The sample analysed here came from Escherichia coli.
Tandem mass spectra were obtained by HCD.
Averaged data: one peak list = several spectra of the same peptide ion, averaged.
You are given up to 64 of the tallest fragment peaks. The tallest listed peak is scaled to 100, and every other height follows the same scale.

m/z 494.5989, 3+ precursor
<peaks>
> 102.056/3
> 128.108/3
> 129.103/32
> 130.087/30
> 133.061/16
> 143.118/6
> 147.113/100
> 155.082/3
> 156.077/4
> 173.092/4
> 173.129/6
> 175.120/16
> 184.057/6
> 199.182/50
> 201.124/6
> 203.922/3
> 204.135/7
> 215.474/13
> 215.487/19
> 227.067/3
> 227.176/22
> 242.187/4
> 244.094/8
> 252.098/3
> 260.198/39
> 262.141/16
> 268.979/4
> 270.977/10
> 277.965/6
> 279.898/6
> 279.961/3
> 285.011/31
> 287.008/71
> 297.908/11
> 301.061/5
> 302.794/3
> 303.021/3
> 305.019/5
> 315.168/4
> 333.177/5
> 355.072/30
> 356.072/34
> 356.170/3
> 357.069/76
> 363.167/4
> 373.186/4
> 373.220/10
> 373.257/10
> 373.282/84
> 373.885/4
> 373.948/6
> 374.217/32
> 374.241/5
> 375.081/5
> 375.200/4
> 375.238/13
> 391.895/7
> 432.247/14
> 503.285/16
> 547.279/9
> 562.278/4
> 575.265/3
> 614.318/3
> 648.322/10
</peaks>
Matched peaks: y1 +K at 147.113, y2 +D at 262.141, y4 +GL at 432.247, y5 +A at 503.285, b2 +IL at 227.176, y1-H2O at 129.103, y1-NH3 at 130.087, a2 at 199.182, int(LFI) at 374.241
Best hit: ILFIC[+57.0215]GGAFAGLDK, almost certain, 99%
From protein: ATP-dependent Clp protease ATP-binding subunit ClpX (clpX, P0A6H1) | Location: 243-256 | Organism: Escherichia coli